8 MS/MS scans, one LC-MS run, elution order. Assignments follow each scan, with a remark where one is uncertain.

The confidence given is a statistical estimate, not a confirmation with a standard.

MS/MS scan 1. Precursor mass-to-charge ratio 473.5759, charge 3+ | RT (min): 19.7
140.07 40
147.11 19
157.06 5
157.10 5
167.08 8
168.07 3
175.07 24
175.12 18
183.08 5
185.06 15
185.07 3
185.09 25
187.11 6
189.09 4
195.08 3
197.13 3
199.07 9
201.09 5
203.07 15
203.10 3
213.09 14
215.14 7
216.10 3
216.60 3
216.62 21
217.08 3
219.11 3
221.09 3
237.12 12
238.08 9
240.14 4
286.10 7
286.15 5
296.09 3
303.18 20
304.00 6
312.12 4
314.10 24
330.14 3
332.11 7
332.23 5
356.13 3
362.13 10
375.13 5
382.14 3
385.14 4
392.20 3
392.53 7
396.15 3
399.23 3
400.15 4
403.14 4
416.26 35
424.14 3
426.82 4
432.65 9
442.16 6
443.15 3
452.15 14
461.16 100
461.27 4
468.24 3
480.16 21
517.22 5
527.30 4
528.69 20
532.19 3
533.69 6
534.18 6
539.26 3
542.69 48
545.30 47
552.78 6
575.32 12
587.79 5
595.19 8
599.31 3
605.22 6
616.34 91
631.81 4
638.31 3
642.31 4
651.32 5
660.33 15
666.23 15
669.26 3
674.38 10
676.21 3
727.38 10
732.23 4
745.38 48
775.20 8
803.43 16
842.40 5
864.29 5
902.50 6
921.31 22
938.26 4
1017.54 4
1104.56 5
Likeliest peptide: VGGTSDVEVNEK(+57.02)K
Reliability: 35%
Alternative assignments: none of these 65%
Matched peaks: {"147.11": "y1", "157.10": "b2", "332.23": "y2", "461.27": "y3", "517.22": "b6", "552.78": "y9++", "575.32": "y4", "631.81": "y11++", "651.32": "y12-H2O++", "660.33": "y12++", "674.38": "y5", "803.43": "y6", "902.50": "y7", "1017.54": "y8", "1104.56": "y9"}

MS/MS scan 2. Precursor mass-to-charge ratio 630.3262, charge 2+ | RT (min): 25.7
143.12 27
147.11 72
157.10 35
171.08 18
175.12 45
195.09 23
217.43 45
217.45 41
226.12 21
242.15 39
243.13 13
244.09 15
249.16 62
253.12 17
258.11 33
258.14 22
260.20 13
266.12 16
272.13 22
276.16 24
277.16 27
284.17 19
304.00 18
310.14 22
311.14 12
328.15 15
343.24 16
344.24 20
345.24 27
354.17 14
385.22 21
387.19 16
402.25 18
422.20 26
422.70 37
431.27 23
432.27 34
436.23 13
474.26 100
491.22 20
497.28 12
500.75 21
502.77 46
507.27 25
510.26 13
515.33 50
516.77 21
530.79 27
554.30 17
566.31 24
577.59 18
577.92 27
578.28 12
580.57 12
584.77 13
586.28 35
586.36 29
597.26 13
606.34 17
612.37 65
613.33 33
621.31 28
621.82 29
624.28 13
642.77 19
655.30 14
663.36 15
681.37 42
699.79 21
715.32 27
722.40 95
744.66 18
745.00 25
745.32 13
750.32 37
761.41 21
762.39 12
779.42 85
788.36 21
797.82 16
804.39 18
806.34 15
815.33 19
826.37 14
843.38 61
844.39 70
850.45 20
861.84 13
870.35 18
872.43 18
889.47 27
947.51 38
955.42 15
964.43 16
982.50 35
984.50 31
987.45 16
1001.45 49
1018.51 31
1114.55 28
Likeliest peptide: YLAETPGAATHK with an M+1 precursor
Reliability: 40%
Alternative assignments: GALEQEVKEEK 20%; none of these 40%
Matched peaks for the first candidate: {"147.11": "y1", "249.16": "a2", "277.16": "b2", "284.17": "y2", "385.22": "y3", "510.26": "y5-NH3", "566.31": "y6-H2O", "578.28": "b5", "621.31": "precursor-NH3++", "663.36": "y7-H2O", "681.37": "y7", "982.50": "y10"}

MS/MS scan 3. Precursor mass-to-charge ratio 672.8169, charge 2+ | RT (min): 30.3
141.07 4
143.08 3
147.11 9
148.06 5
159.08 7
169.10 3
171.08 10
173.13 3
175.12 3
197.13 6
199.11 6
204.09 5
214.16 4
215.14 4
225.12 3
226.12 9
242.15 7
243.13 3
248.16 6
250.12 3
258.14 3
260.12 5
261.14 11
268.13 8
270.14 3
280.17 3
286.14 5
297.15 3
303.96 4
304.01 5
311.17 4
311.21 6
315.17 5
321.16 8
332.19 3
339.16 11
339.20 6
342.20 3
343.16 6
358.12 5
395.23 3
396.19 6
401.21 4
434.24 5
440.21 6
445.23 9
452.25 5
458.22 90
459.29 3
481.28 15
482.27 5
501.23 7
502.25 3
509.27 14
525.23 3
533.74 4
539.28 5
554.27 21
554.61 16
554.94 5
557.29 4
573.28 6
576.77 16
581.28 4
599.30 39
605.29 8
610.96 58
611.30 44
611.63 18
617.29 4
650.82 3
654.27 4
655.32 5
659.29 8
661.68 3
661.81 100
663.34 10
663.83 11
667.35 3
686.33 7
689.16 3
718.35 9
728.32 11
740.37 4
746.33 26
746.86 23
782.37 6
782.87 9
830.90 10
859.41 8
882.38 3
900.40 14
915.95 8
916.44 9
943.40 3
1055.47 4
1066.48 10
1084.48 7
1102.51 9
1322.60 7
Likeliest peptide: KDEGASASPGPSLE
Reliability: 99%
Matched peaks: {"148.06": "y1", "226.12": "b2-H2O", "243.13": "y2-H2O", "261.14": "y2", "445.23": "y4", "501.23": "b5", "502.25": "y5", "533.74": "b12-H2O++", "599.30": "y6", "659.29": "b7", "686.33": "y7", "728.32": "b8-H2O", "746.33": "b8", "900.40": "b10", "1066.48": "b12-H2O", "1084.48": "b12"}

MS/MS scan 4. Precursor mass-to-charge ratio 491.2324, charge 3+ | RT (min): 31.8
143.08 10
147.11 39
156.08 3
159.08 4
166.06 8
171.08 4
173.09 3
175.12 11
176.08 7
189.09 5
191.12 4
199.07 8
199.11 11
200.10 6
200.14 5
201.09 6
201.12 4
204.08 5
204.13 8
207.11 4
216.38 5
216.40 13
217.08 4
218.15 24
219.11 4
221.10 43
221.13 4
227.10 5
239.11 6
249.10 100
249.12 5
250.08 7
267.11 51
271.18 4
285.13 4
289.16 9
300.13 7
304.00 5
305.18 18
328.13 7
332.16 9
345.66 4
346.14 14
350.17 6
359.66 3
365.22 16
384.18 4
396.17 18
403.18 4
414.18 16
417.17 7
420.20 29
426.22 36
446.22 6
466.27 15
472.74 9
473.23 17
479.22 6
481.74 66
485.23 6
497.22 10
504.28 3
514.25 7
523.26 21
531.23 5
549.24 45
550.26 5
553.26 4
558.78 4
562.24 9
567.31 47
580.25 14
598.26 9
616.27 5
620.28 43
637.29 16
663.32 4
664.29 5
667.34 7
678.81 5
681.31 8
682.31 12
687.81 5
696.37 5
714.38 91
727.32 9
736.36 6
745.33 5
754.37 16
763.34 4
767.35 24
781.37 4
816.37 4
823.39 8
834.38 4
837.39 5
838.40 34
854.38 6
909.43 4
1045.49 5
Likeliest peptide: PEEAPGHSYESLR
Reliability: 90%
Matched peaks: {"175.12": "y1", "199.11": "a2", "227.10": "b2", "271.18": "y2-NH3", "359.66": "b7++", "403.18": "b8++", "446.22": "y7++", "485.23": "precursor-H2O+++", "504.28": "y4", "514.25": "y9-H2O++", "523.26": "y9++", "550.26": "y10-NH3++", "558.78": "y10++", "667.34": "y5", "678.81": "y12-H2O++", "687.81": "y12++", "736.36": "y6-H2O", "754.37": "y6", "1045.49": "y9"}

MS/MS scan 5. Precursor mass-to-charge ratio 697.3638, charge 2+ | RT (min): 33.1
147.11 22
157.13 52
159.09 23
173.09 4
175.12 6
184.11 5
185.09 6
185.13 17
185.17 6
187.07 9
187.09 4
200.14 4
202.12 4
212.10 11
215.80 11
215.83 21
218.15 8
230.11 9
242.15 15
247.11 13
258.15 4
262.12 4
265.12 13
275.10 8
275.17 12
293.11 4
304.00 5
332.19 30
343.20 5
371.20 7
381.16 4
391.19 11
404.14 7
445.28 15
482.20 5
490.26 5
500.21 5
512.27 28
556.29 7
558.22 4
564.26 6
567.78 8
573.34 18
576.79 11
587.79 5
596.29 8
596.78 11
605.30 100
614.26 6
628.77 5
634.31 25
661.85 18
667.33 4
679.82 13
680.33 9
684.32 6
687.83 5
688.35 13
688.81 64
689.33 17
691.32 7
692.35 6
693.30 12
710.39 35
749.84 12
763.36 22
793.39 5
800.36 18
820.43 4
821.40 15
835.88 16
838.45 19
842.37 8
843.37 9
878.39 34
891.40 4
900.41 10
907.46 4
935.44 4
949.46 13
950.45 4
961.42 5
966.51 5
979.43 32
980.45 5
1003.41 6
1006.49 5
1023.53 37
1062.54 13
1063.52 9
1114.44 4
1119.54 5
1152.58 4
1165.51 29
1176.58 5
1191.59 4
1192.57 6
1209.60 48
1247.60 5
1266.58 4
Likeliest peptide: AIGEGQQHQLGGAK
Reliability: 99%
Matched peaks: {"147.11": "y1", "157.13": "a2", "185.13": "b2", "187.07": "internal GE", "200.14": "y2-H2O", "218.15": "y2", "242.15": "b3", "258.15": "y3-NH3", "275.17": "y3", "332.19": "y4", "343.20": "a4", "371.20": "b4", "445.28": "y5", "512.27": "y10++", "567.78": "y11-H2O++", "573.34": "y6", "576.79": "y11++", "596.29": "y12-H2O++", "596.78": "y12-NH3++", "605.30": "y12++", "661.85": "y13++", "688.35": "precursor-H2O++", "710.39": "y7", "838.45": "y8", "966.51": "y9", "1023.53": "y10", "1062.54": "b10", "1152.58": "y11", "1176.58": "b12", "1191.59": "y12-H2O", "1192.57": "y12-NH3", "1209.60": "y12", "1247.60": "b13"}

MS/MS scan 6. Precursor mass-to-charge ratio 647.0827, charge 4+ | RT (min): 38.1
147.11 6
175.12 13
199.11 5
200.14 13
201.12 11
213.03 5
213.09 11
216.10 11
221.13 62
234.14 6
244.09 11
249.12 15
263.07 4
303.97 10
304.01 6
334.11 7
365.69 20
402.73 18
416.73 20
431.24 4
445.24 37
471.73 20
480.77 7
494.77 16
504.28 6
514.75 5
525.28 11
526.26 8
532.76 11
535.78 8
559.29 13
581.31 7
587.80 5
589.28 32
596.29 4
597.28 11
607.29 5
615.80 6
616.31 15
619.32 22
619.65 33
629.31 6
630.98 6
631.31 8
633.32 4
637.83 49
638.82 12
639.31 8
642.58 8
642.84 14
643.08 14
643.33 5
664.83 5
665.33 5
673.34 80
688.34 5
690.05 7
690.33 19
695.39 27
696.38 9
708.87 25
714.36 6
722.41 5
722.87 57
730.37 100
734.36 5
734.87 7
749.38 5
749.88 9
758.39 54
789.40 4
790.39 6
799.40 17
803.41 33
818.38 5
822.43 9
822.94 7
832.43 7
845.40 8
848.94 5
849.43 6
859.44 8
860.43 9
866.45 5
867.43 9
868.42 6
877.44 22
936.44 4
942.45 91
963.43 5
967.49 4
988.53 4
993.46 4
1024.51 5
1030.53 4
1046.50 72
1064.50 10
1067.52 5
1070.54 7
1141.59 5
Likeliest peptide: ARAPELGHGVEGGNVAKPDPEVTER
Reliability: 99%
Matched peaks: {"175.12": "y1", "200.14": "internal AK", "201.12": "internal VT", "213.09": "internal PD", "244.09": "internal EGG", "365.69": "y6++", "416.73": "b8++", "445.24": "b9++", "471.73": "y8++", "494.77": "b10++", "504.28": "y4", "525.28": "b5", "535.78": "y9++", "559.29": "b11++", "587.80": "b12++", "616.31": "b13++", "619.32": "b19+++", "619.65": "b19+++ M+1", "630.98": "y18+++", "631.31": "y18+++ M+1", "633.32": "y5", "642.58": "precursor-H2O++++", "642.84": "precursor-H2O++++ M+1", "673.34": "b14++", "695.39": "b7", "714.36": "b15-NH3++", "722.87": "b15++", "730.37": "y6", "734.87": "y14++", "749.38": "b16-H2O++", "749.88": "b16-H2O++ M+1", "758.39": "b16++", "790.39": "y15-H2O++", "799.40": "y15++", "822.43": "b17++", "845.40": "y7", "848.94": "y16++", "877.44": "y17++", "942.45": "y8", "988.53": "b10", "1070.54": "y9", "1141.59": "y10"}

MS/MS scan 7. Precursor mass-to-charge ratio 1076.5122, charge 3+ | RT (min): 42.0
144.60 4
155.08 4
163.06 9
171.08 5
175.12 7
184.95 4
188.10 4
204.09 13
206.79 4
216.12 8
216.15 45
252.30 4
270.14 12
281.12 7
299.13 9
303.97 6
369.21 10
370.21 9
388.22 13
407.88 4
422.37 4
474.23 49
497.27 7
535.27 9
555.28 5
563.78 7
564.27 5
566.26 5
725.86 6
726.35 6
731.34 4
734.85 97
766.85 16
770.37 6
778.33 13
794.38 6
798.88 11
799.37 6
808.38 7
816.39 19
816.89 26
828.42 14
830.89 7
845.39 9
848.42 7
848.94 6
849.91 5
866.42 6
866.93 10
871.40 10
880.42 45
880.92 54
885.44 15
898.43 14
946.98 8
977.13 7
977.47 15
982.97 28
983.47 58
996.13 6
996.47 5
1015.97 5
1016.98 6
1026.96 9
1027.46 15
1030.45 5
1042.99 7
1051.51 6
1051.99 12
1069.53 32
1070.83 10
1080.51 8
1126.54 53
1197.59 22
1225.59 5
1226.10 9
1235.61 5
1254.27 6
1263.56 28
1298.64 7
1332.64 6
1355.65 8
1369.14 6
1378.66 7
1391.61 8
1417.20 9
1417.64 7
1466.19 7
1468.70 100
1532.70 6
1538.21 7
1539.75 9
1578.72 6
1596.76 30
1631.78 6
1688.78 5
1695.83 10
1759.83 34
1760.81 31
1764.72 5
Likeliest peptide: GPSGPP(+15.99)GPDGNKGEP(+15.99)GVVGAP(+15.99)GTAGPSGPSGLP(+15.99)GER
Reliability: 70%
Alternative assignments: none of these 30%
Matched peaks: {"155.08": "b2", "171.08": "internal P(+15.99)G", "175.12": "y1", "270.14": "internal P(+15.99)GV", "281.12": "b4-H2O", "299.13": "b4", "369.21": "internal P(+15.99)GVV", "474.23": "y4", "497.27": "internal P(+15.99)GVVGA", "535.27": "y11++", "555.28": "y12-NH3++", "563.78": "y12++", "566.26": "b7", "725.86": "y16-H2O++", "726.35": "y16-NH3++", "734.85": "y16++", "766.85": "b17++", "770.37": "y17++", "778.33": "b9", "798.88": "y18++", "816.39": "b18++", "816.89": "b18++ M+1", "828.42": "y8", "848.42": "y19++", "871.40": "b20-H2O++", "880.42": "b20++", "880.92": "b20++ M+1", "885.44": "y9", "982.97": "y22++", "983.47": "y22++ M+1", "1015.97": "b23++", "1042.99": "b24-NH3++", "1051.51": "b24++", "1069.53": "y11", "1070.83": "precursor-NH3+++", "1126.54": "y12", "1197.59": "y13", "1225.59": "y27++", "1226.10": "y27++ M+1", "1263.56": "b14", "1298.64": "y14", "1355.65": "y15", "1369.14": "b32-NH3++", "1468.70": "y16", "1532.70": "b17", "1539.75": "y17", "1578.72": "y18-H2O", "1596.76": "y18", "1631.78": "b18", "1688.78": "b19", "1695.83": "y19", "1759.83": "b20"}

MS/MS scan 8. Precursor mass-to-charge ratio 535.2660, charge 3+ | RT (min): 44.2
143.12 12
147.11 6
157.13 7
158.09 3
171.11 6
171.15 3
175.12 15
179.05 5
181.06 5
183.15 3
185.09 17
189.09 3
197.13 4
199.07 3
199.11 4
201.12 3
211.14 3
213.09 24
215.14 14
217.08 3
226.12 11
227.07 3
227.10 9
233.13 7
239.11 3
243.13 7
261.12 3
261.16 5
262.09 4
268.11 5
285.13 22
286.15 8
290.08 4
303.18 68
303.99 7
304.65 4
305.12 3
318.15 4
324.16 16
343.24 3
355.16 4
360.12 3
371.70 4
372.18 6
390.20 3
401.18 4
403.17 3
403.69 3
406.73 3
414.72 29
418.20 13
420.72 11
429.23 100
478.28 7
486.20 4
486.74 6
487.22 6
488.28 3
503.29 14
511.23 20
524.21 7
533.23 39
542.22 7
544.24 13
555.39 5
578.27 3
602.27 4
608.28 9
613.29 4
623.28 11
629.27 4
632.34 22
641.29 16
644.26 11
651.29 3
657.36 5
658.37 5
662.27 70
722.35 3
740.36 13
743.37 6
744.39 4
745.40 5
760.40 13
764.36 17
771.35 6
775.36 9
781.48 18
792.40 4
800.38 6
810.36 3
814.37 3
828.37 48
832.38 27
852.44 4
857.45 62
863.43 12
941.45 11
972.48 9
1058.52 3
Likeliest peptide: HTSESVVVTC(+57.02)LENK with an M+1 precursor
Reliability: 90%
Matched peaks: {"147.11": "y1", "239.11": "b2", "261.16": "y2", "372.18": "y3-H2O", "390.20": "y3", "524.21": "b5-H2O", "542.22": "b5", "623.28": "b6-H2O", "641.29": "b6", "722.35": "b7-H2O", "740.36": "b7", "764.36": "y6", "863.43": "y7"}

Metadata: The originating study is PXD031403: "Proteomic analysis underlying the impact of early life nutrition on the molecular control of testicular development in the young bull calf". The sample comes from Bos taurus. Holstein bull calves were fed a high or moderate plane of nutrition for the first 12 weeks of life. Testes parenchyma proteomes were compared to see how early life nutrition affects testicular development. Conditions of this sample: material: testes parenchyma. Peptides were generated by digestion with trypsin. Acquired on Q Exactive with HCD.